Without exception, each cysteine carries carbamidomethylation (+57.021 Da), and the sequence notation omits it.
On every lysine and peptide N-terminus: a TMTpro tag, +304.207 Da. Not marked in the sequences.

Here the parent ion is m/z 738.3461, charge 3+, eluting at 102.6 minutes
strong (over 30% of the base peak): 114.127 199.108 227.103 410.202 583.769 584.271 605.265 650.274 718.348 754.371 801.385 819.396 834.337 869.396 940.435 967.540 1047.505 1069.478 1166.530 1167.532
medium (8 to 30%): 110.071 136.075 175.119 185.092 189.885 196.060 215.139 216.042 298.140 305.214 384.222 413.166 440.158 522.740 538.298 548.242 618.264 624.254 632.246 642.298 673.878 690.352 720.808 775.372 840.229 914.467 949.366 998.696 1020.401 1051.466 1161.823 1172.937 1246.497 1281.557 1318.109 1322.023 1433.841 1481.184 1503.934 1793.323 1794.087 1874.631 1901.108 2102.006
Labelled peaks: 136.075 is Imm-Y, 175.119 is y1, 199.108 is int PE-CO, 215.139 is int LT, 216.042 is Imm-Y(ph), 227.103 is int PE, 298.140 is int PEA, 305.214 is cleaved tag, 413.166 is int DPEA, 538.298 is y4, 548.242 is b1, 583.769 is y10++, 584.271 is y10++ isotope, 605.265 is b2, 690.352 is a3, 718.348 is b3, 754.371 is y6, 801.385 is b4-H2O, 819.396 is b4, 869.396 is y7, 914.467 is b5-H2O, 940.435 is y8, 1047.505 is b6, 1051.466 is y9-H2O, 1069.478 is y9, 1166.530 is y10, 1281.557 is y11
Candidate sequences:
* Y[Phospho]GLTLDPEADSEYLSR (prob. 0.99)
Modifications: phosphorylation on Y1
Elemental formula: C88[13C]7H147N20[15N]2O36P
Calculated monoisotopic mass: 2212.0262 Da
Precursor error: -4.4 ppm
Explained intensity: 54%
Backbone bonds with an ion: 12 of 15
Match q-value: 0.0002
Source protein: Supervillin (SVIL, O95425)
Location: 120-135
Protein's organism: Homo sapiens
Residues the ladder does not order: S11-E12, Y13-S15

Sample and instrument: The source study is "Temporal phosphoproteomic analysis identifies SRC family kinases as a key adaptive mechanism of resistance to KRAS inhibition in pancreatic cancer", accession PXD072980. Sample source (organism): Homo sapiens. Peptides were produced with trypsin as the protease. Peptides were fragmented with HCD and the spectra were recorded on Orbitrap Exploris 480.